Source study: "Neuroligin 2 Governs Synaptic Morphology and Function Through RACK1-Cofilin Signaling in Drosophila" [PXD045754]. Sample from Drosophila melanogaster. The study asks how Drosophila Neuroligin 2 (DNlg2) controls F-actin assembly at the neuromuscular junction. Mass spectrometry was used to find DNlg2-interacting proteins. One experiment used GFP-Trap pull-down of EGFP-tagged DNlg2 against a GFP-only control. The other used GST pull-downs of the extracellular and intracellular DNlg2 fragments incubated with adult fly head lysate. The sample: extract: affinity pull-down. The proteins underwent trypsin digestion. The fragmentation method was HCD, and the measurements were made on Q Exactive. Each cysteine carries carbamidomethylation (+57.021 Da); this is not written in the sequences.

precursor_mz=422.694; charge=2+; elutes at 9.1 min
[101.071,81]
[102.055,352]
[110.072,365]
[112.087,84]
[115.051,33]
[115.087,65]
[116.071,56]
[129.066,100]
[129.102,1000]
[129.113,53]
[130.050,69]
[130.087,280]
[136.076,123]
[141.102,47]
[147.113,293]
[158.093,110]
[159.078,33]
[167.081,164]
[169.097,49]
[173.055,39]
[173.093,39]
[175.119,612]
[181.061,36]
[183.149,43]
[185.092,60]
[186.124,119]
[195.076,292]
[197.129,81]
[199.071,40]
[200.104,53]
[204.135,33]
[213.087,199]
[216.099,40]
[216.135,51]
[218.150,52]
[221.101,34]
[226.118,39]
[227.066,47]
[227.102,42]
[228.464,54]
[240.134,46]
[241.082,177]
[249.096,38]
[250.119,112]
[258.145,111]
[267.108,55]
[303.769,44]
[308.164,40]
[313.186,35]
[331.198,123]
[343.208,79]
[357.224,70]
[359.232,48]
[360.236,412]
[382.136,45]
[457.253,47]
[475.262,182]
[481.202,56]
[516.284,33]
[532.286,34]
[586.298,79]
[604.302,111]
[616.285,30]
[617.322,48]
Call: (pyro)-QEEDGKR, probability 0.95
PTMs: cyclisation to pyroglutamate on the N-terminus
Molecular formula: C33H53N11O15
Monoisotopic mass: 843.3723 Da
Explained intensity: 35%
Cleavages seen: 4 of 6
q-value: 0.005
Identified fragments:
imm(Q): 101.071
imm(E): 102.055
imm(R-NH3): 112.087
imm(R): 129.113
y1-NH3+: 158.093
y1+: 175.119
a2+: 213.087
b2+: 241.082
y3-NH3+: 343.208
y3+: 360.236
y4-H2O+: 457.253
y4+: 475.262
y5-H2O+: 586.298
y5+: 604.302